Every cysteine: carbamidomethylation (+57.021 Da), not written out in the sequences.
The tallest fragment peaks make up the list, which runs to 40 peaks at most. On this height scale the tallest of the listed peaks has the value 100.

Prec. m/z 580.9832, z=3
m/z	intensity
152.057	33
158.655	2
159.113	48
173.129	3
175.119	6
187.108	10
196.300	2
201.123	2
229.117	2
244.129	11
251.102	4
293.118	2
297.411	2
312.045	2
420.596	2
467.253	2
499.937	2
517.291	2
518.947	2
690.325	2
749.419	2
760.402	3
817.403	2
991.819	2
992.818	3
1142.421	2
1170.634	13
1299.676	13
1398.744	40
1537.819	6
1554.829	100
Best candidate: SVGVVEHVTSLTNSRR
Match confidence: probable, 90%
Monoisotopic mass: 1739.9278 Da
Precursor error: -0.0 ppm
Intensity explained: 79%
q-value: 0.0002
Protein match: Acetyl-CoA carboxylase (pod-2, H2L0M0)
Protein positions: 2053-2068
Organism: Caenorhabditis elegans
Observed mass: 1739.928 Da
Fragment ions: 1554.83 -> y14; 159.11 -> a2; 1398.74 -> y12; 1170.63 -> y10; 1299.68 -> y11; 244.13 -> b3; 187.11 -> b2; 1537.82 -> y14-NH3; 175.12 -> y1; 173.13 -> VT-CO internal; 201.12 -> VT internal; 518.95 -> y14 3+; 517.29 -> y9 2+; 229.12 -> VE internal

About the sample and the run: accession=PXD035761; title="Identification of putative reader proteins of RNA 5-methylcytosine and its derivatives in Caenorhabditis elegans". The analysed material came from Caenorhabditis elegans. Conditions of this sample: material: whole worm lysate, RNA bait pulldown; time: gravid adult; medium: NGM plates with E. coli HB101. Digestion: trypsin. Acquired on Q Exactive. Where isotope peaks gave a fragment's charge, it was converted to its singly charged m/z.